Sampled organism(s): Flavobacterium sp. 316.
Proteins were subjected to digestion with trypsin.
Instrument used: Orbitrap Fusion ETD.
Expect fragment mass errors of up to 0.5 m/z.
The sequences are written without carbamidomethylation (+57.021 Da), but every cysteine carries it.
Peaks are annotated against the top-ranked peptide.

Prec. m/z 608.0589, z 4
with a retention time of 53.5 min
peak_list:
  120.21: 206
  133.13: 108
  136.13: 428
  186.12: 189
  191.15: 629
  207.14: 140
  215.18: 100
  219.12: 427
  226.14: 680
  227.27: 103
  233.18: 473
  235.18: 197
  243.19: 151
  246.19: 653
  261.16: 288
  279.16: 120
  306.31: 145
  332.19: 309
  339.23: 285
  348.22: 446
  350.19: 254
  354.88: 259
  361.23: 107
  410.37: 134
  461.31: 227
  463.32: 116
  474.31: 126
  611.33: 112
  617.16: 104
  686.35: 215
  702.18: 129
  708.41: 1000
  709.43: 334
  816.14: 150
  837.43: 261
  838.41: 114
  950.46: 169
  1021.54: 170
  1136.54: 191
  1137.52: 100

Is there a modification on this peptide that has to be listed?
The answer is no.

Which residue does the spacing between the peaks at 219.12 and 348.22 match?
The residue mass of glutamate (E) is 129.04, which matches the gap of 129.10.

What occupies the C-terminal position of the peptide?
That is arginine (R).

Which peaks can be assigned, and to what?
| m/z | ion |
|---|---|
| 246.19 | y2 +AR |
| 361.23 | y3 +D |
| 474.31 | y4 +I |
| 611.33 | y5 +H |
| 306.31 | y5²⁺ |
| 708.41 | y6 +P |
| 354.88 | y6²⁺ |
| 837.43 | y7 +E |
| 950.46 | y8 +L |
| 1021.54 | y9 +A |
| 1136.54 | y10 +D |
| 816.14 | y14²⁺ |
| 219.12 | b2 +AF |
| 348.22 | b3 +E |
| 461.31 | b4 +L |
| 686.35 | b6 +PQ |
| 191.15 | a2 |
| 120.21 | immonium F |
| 136.13 | immonium Y |
| 709.43 | y6+i |
| 838.41 | y7+i |
| 1137.52 | y10+i |

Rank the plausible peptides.
AFELPQLPYAYDALEPHIDAR
Probability: 99%

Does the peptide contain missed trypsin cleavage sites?
Count: 0.

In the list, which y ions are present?
y2, y3, y4, y5, y6, y7, y8, y9, y10 and y14.

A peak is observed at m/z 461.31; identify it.
m/z 461.31 is b4: the first 4 residues (AFEL), charge 1+.